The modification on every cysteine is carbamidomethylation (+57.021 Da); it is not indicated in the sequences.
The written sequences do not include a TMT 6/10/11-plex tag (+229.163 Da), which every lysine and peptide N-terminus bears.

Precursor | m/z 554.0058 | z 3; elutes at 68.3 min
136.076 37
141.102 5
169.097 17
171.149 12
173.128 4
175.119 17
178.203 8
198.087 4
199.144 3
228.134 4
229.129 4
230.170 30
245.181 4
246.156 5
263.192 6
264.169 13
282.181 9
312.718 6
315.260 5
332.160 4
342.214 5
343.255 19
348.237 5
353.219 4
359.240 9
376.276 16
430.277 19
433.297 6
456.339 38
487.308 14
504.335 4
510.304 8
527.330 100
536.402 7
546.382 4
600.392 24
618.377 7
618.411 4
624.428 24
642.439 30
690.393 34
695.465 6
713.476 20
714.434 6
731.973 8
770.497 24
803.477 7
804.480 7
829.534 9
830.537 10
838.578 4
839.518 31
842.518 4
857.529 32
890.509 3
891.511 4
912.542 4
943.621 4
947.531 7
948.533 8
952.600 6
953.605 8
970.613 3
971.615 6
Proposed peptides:
1) LLVSAGSLYPAIAR - secure, 99%
Monoisotopic mass: 1658.9922 Da; Mass error: +2.0 ppm; Intensity explained: 74%; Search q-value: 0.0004; Observed mass: 1658.996 Da; Order not shown by the fragments: V3-S4
Fragment matches: y_1 at 175.119 | y_2 at 246.156 | y_3 at 359.240 | y_4 at 430.277 | y_5 at 527.330 | y_5^2+ at 264.169 | y_6 at 690.393 | y_7 at 803.477 | y_8 at 890.509 | y_9 at 947.531 | b_1 at 343.255 | b_2 at 456.339 | b_4 at 642.439 | b_5 at 713.476 | b_6 at 770.497 | b_7 at 857.529 | b_8 at 970.613 | y_2-NH3 at 229.129 | y_3-NH3 at 342.214 | y_5-NH3 at 510.304 | b_4-H2O at 624.428 | b_5-H2O at 695.465 | b_7-H2O at 839.518 | b_8-H2O at 952.600 | a_1 at 315.260 | a_7 at 829.534 | int(PA-CO) at 141.102 | int(PA) at 169.097 | int(PAI) at 282.181 | int(YPA) at 332.160 | int(PAIA) at 353.219 | immonium Y at 136.076 | whole tag at 230.170 | y_9 M+1 at 948.533

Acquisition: The sample under study is from Mus musculus. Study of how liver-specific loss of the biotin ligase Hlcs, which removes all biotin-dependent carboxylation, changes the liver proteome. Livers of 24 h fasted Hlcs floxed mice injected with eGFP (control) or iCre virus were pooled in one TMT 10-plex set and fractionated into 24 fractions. Sample details: run type: fraction series; material: liver; genotype: Hlcs floxed; time: 24 h fasted; tmt mix: eGFP-injected control and iCre-injected Hlcs liver knockout; fraction: 24. Proteolytic enzyme: trypsin. Data were collected with HCD fragmentation on Orbitrap Fusion Lumos.